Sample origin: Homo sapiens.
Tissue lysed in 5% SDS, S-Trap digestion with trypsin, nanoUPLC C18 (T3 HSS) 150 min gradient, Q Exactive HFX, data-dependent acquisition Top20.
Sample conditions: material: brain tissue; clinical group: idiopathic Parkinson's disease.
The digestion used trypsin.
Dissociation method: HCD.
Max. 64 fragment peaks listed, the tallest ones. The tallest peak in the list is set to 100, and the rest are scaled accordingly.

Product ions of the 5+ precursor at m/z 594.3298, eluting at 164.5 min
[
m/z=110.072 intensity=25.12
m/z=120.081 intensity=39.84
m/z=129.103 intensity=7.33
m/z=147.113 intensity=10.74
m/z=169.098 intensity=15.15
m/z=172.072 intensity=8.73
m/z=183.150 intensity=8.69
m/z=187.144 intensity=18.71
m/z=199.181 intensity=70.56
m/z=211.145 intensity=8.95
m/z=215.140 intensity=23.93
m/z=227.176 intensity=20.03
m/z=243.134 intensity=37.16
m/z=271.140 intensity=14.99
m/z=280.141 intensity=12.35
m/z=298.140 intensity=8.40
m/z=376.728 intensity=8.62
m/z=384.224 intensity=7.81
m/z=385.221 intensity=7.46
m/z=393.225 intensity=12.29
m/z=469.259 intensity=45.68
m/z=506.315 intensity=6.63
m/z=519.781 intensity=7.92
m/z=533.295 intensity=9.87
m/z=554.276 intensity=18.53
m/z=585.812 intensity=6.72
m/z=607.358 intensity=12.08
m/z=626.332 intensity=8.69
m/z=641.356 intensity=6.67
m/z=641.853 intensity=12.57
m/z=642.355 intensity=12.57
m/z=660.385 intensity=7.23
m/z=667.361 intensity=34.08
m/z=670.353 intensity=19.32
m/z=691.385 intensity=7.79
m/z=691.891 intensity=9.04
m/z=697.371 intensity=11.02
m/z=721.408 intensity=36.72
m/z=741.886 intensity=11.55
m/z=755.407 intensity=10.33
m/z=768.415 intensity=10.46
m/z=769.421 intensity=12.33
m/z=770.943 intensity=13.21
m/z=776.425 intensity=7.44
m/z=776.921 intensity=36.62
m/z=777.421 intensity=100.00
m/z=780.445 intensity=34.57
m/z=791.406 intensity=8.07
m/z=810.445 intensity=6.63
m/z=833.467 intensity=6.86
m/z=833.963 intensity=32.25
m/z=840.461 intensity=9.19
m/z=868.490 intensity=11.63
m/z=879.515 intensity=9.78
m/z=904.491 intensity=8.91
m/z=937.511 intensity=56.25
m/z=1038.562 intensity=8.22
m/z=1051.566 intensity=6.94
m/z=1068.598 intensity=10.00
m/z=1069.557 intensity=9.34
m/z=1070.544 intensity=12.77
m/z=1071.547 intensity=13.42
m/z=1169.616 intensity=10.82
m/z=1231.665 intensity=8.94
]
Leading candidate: LLSHCLLVTLAAHLPAEFTPAVHASLDK
P(correct): 90%
Molecular formula: C136H219N35O37S
Theoretical neutral mass: 2966.6052 Da
Precursor mass error: +2.5 ppm
Explained intensity: 51%
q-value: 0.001
Neutral mass: 2966.613 Da
Stretches of unproven order: S3-C5, T9-L14, P15-F18, A24-D27
Ion assignments:
110.072,immonium H
120.081,immonium F
129.103,y1-H2O
147.113,y1
169.098,int. PA
183.150,int. LP-CO
187.144,int. TL-CO
199.181,a2
211.145,int. LP
215.140,int. TL
227.176,b2
280.141,int. AAH
298.140,int. PAE
393.225,int. LAAH
469.259,y9²⁺
519.781,y10²⁺
533.295,y5
554.276,b5
667.361,b6
670.353,y6
741.886,y14²⁺
769.421,y7
780.445,b7
840.461,y8
879.515,b8
937.511,y9
1038.562,y10